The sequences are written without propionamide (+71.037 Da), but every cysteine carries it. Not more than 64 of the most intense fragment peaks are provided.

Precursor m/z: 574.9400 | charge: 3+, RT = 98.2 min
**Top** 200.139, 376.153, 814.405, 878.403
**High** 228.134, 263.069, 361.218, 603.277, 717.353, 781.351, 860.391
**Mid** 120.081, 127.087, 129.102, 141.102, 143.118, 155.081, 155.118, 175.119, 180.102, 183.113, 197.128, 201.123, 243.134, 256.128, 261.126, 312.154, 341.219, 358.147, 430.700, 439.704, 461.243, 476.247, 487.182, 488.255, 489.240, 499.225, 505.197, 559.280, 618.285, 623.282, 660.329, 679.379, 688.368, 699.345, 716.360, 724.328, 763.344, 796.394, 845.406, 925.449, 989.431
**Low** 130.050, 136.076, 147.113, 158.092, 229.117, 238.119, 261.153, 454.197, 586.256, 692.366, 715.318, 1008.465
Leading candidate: NILM(ox)DLEPGTM(ox)DSVR
Confidence in the match: 0.99
Chemical formula: C70H119N19O27S2; Calculated mass: 1721.7964 Da; Explained intensity: 81%; Backbone bonds with an ion: 12 of 14; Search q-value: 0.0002; Observed mass: 1721.798 Da; Order taken from the database: N1-I2, S13-V14
Annotated peaks: 127.087: int(PG-CO); 155.081: int(PG); 158.092: y1-NH3; 175.119: y1; 200.139: a2; 201.123: int(DL-CO); 228.134: b2; 229.117: int(DL); 238.119: int(PGT-H2O); 243.134: int(LE); 256.128: int(PGT); 261.126: int(LM(ox)); 263.069: int(M(ox)D); 341.219: b3; 361.218: y3; 376.153: int(LM(ox)D); 430.700: y8-H2O^2+; 439.704: y8^2+; 476.247: y4; 488.255: b4; 489.240: int(ILM(ox)D); 505.197: int(M(ox)DLE); 559.280: y5-CH4SO; 586.256: b5-NH3; 603.277: b5; 618.285: y11^2+; 623.282: y5; 660.329: y6-CH4SO; 688.368: a6; 716.360: b6; 717.353: y7-CH4SO; 724.328: y6; 763.344: y7-H2O; 781.351: y7; 814.405: y8-CH4SO; 845.406: b7; 860.391: y8-H2O; 878.403: y8; 989.431: y9-H2O

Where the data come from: Sample details: method: Q Exactive HF. The proteins had been digested by trypsin. The fragments were produced by HCD.